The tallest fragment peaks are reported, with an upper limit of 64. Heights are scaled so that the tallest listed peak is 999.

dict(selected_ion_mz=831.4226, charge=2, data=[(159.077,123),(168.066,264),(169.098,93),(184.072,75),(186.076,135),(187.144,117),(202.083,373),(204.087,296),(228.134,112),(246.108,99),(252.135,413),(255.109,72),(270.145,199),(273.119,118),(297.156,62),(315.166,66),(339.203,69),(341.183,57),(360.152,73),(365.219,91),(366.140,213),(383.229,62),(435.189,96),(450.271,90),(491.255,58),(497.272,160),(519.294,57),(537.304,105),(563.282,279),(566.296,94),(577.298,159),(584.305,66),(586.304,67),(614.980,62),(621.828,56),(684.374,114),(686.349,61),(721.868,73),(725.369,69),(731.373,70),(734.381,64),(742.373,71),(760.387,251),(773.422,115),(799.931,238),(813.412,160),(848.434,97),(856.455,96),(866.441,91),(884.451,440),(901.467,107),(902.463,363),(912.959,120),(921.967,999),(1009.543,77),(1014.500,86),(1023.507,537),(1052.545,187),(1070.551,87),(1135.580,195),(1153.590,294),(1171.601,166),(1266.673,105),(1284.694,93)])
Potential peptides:
1. EPIKSFEAPATINSAS [0.90]
Calculated monoisotopic mass: 1660.8308 Da
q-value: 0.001
Species: Mus musculus
Observed mass: 1660.831 Da
Order not fixed by the main ion series: E1-A8, P9-A10, N13-S16
Annotation: 159.077 y2-H2O, 246.108 y3-H2O, 252.135 int. PAT-H2O, 255.109 int. NSA-H2O, 270.145 int. PAT, 273.119 int. NSA, 297.156 int. INS-H2O, 315.166 int. INS, 341.183 int. APAT, 360.152 y4-H2O, 383.229 int. PATI, 435.189 int. SFEA, 450.271 b4-H2O, 497.272 int. PATIN, 537.304 b5-H2O, 577.298 b11-H2O^2, 584.305 int. PATINS, 586.304 b11^2, 684.374 b6-H2O, 734.381 b14-H2O^2, 742.373 y8-H2O, 760.387 y8, 813.412 b7-H2O, 884.451 b8-H2O, 902.463 b8, 1052.545 b10-H2O, 1070.551 b10, 1153.590 b11-H2O, 1171.601 b11, 1266.673 b12-H2O, 1284.694 b12

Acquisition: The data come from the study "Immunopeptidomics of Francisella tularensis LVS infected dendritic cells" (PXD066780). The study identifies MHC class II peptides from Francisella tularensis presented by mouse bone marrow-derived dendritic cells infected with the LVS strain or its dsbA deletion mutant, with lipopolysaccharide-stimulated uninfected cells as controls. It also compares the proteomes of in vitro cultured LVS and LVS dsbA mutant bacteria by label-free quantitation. Was there a digestion step? No, the peptides were measured without protease treatment. The instrument in this experiment was Q Exactive.